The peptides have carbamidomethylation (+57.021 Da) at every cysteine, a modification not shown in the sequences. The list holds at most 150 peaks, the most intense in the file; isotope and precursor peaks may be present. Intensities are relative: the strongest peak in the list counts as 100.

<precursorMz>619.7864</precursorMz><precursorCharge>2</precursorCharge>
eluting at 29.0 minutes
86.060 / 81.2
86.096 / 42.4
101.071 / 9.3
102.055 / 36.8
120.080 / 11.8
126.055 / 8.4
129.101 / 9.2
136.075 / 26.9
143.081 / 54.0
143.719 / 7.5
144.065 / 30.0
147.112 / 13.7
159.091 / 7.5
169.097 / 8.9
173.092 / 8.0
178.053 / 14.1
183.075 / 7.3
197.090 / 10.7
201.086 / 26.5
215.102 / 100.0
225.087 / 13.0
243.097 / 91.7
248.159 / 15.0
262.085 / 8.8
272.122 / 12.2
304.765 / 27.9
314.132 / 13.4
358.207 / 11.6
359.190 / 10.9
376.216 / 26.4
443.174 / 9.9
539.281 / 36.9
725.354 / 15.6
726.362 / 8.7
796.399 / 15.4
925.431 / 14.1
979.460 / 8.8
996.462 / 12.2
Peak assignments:
147.112: y1
248.159: y2
376.216: y3
539.281: y4
725.354: y5
796.399: y6
925.431: y7
996.462: y8
243.097: b2
314.132: b3
443.174: b4
129.101: y1-18
358.207: y3-18
359.190: y3-17
979.460: y8-17
225.087: b2-18
86.060: a1
215.102: a2
173.092: internal-EA-28
183.075: internal-EA-18
201.086: internal-EA
272.122: internal-AEA
101.071: imm(Q)
102.055: imm(E)
136.075: imm(Y)
159.091: imm(W)
726.362: y5 iso1
Sequence: [+42.0106]-AEAEAWYQTK 0.85
Mods: acetylation on the N-terminus
Molecular formula: C56H79N13O19
Calculated mass: 1237.5615 Da
Precursor mass error: -2.6 ppm
Bond coverage: 8 of 9
Neutral mass: 1237.558 Da

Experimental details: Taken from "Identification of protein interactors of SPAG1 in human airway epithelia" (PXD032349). Sample origin: Homo sapiens. For digestion, trypsin was used. Instrument: Q Exactive HF, HCD.